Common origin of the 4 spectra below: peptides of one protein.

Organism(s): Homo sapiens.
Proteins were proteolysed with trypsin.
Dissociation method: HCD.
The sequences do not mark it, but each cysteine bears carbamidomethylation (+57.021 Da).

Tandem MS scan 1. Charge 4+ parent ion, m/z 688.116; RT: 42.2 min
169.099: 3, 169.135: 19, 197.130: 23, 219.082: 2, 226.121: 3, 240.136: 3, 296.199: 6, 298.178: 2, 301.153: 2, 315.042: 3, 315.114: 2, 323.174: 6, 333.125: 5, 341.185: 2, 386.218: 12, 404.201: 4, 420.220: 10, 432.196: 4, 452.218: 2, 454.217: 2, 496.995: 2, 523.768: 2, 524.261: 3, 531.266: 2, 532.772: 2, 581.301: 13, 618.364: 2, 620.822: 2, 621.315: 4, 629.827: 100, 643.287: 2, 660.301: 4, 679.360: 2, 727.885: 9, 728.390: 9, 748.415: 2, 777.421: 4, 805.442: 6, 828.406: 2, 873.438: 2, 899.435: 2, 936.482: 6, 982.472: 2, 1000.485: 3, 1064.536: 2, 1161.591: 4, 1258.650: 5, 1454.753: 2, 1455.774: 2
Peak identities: internal PA at 169.099 | internal PV-CO at 169.135 | internal PV at 197.130 | b2 at 219.082 | internal PQ at 226.121 | internal PAA at 240.136 | internal PVV at 296.199 | internal TPV at 298.178 | internal SNV at 301.153 | b3-H2O at 315.114 | internal PPQ at 323.174 | b3 at 333.125 | internal PAAT at 341.185 | y4 at 386.218 | a4 at 404.201 | y12³⁺ at 420.220 | b4 at 432.196 | internal PPQM at 454.217 | y10-H2O²⁺ at 523.768 | y10-NH3²⁺ at 524.261 | b5 at 531.266 | y10²⁺ at 532.772 | y11²⁺ at 581.301 | y12-H2O²⁺ at 620.822 | y12-NH3²⁺ at 621.315 | y12²⁺ at 629.827 | b6-NH3 at 643.287 | b6 at 660.301 | y13²⁺ at 679.360 | y14²⁺ at 727.885 | y14²⁺ isotope at 728.390 | y7 at 748.415 | y15²⁺ at 777.421 | y8 at 805.442 | b8 at 828.406 | b9 at 899.435 | y9 at 936.482 | b10-H2O at 982.472 | b10 at 1000.485 | y10 at 1064.536 | y11 at 1161.591 | y12 at 1258.650 | y14 at 1454.753
Leading candidate: MSNVVEPAATPVVPVPPQMGSFKPGGR
Certainty: 0.99

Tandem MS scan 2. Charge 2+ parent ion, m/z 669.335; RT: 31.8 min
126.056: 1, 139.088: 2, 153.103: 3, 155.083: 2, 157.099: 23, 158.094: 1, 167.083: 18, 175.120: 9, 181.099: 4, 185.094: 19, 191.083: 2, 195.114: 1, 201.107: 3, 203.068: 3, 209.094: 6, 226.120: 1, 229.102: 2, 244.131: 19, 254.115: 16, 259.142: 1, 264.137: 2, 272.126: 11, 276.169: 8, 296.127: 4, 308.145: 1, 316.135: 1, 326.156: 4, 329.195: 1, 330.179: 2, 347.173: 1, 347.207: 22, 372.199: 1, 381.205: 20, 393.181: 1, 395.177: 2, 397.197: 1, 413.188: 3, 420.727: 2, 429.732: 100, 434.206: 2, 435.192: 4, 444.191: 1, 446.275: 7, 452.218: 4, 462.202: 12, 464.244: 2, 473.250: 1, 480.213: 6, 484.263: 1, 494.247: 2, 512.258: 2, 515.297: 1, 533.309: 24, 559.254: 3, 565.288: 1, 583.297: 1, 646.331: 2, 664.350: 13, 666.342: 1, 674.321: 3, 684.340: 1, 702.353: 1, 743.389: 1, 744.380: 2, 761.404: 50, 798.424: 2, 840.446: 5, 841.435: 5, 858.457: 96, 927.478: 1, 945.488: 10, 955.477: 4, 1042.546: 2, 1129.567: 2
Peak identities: internal PS-CO at 157.099 | y1-NH3 at 158.094 | internal PS-H2O at 167.083 | y1 at 175.120 | a2 at 181.099 | internal PS at 185.094 | b2-H2O at 191.083 | internal PP at 195.114 | internal PM-CO at 201.107 | b2 at 209.094 | internal PM at 229.102 | internal SPS-H2O at 254.115 | y2-NH3 at 259.142 | internal SPS at 272.126 | y2 at 276.169 | b3 at 296.127 | internal PMS at 316.135 | internal PPM at 326.156 | y3-H2O at 329.195 | y3-NH3 at 330.179 | y3 at 347.207 | y7-H2O²⁺ at 372.199 | y7²⁺ at 381.205 | b4 at 393.181 | internal SPPM at 413.188 | y8-H2O²⁺ at 420.727 | y8²⁺ at 429.732 | y4 at 446.275 | a5 at 452.218 | b5-H2O at 462.202 | y9-H2O²⁺ at 464.244 | y9²⁺ at 473.250 | b5 at 480.213 | internal PPMSV at 512.258 | y5-H2O at 515.297 | y5 at 533.309 | b6-H2O at 559.254 | y11²⁺ at 565.288 | internal PPMSVA at 583.297 | y6 at 664.350 | b7 at 674.321 | y7-H2O at 743.389 | y7-NH3 at 744.380 | y7 at 761.404 | y8-H2O at 840.446 | y8-NH3 at 841.435 | y8 at 858.457 | y9-H2O at 927.478 | y9 at 945.488 | y10 at 1042.546 | y11 at 1129.567
Leading candidate: [Gln->pyro-Glu]-QPSPSPPMSVATR
Certainty: 0.99

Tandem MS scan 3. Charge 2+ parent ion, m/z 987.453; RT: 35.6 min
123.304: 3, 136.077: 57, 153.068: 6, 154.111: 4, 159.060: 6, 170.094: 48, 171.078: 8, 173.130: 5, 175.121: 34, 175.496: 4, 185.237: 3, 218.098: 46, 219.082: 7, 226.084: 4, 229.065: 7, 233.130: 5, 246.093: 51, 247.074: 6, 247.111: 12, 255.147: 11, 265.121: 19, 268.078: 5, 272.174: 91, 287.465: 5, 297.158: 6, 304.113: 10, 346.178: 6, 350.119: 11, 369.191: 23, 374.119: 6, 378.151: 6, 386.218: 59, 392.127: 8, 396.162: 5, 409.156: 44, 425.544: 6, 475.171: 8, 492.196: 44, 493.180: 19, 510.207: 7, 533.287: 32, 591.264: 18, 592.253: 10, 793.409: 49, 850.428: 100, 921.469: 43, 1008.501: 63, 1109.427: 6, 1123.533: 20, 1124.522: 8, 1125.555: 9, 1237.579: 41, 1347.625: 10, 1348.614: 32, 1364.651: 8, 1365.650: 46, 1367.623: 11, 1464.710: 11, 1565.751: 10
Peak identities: immonium Y at 136.077 | y1 at 175.121 | a2 at 218.098 | b2-NH3 at 229.065 | b2 at 246.093 | internal YT-H2O at 247.111 | y2-NH3 at 255.147 | internal YT at 265.121 | y2 at 272.174 | y3-NH3 at 369.191 | internal MYT-H2O at 378.151 | y3 at 386.218 | b3-NH3 at 392.127 | internal MYT at 396.162 | b3 at 409.156 | b4-H2O at 492.196 | b4-NH3 at 493.180 | b4 at 510.207 | y4 at 533.287 | b5-H2O at 591.264 | b5-NH3 at 592.253 | y6 at 793.409 | y7 at 850.428 | y8 at 921.469 | y9 at 1008.501 | y10 at 1123.533 | y11 at 1237.579 | y12-H2O at 1347.625 | y12-NH3 at 1348.614 | y13 at 1464.710 | y14 at 1565.751
Leading candidate: NMYTVQNN[Deamidated]SAGPYFNPR
Certainty: 0.98

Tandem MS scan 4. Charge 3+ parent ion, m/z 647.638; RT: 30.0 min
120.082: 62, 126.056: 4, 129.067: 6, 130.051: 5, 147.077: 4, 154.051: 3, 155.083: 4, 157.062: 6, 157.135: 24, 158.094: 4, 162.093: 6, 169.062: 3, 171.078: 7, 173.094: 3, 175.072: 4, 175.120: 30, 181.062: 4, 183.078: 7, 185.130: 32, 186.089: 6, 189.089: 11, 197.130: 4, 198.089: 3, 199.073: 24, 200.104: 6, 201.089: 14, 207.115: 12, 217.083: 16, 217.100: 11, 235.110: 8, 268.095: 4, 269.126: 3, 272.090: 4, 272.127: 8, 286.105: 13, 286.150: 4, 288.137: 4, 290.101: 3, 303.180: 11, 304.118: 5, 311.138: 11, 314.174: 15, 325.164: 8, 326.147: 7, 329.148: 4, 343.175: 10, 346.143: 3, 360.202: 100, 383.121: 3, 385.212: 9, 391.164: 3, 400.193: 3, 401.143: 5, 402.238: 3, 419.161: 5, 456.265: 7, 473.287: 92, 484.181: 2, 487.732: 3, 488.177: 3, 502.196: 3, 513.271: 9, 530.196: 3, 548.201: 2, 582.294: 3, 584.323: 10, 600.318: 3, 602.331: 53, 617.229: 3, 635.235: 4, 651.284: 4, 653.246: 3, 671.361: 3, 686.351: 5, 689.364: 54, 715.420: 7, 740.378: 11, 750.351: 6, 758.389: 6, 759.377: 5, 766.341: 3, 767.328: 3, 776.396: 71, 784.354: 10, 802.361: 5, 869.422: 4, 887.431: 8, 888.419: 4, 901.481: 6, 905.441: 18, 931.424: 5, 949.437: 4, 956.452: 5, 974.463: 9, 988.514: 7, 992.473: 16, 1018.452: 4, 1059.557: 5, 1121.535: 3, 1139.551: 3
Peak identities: immonium F at 120.082 | internal SS-CO at 147.077 | internal SS-H2O at 157.062 | a2 at 157.135 | y1-NH3 at 158.094 | internal AE-CO at 173.094 | internal SS at 175.072 | y1 at 175.120 | internal AE-H2O at 183.078 | b2 at 185.130 | internal GQ at 186.089 | internal SE-CO at 189.089 | internal SE-H2O at 199.073 | internal AQ at 200.104 | internal AE at 201.089 | internal SF-CO at 207.115 | internal SE at 217.083 | internal SF-H2O at 217.100 | internal SF at 235.110 | internal SN[Deamidated]S-H2O at 272.090 | internal AEA at 272.127 | internal SES-H2O at 286.105 | y2-NH3 at 286.150 | internal SN[Deamidated]S at 290.101 | y2 at 303.180 | internal SES at 304.118 | internal EAQ-H2O at 311.138 | b3 at 314.174 | internal EAQ at 329.148 | y3-NH3 at 343.175 | y3 at 360.202 | b4 at 385.212 | y4-NH3 at 456.265 | y4 at 473.287 | y9-H2O²⁺ at 487.732 | b5 at 513.271 | b6-H2O at 582.294 | y5-H2O at 584.323 | y5 at 602.331 | y6 at 689.364 | y7-H2O at 758.389 | y7-NH3 at 759.377 | y7 at 776.396 | b8-H2O at 784.354 | b8 at 802.361 | y8-H2O at 887.431 | y8-NH3 at 888.419 | y8 at 905.441 | b9-H2O at 931.424 | b9 at 949.437 | y9-H2O at 974.463 | y9 at 992.473 | b10-H2O at 1018.452 | y10-H2O at 1121.535 | y10 at 1139.551
Leading candidate: LAEAQSN[Deamidated]SFSESSELGQR
Certainty: 0.98

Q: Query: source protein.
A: Zinc finger matrin-type protein 3 (ZMAT3, Q9HA38).

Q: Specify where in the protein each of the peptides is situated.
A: QPSPSPPMSVATR (14-26), MSNVVEPAATPVVPVPPQMGSFKPGGR (113-139), LAEAQSNSFSESSELGQR (177-194), NMYTVQNNSAGPYFNPR (211-227).

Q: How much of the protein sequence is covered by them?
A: 75 out of 289 residues (26%).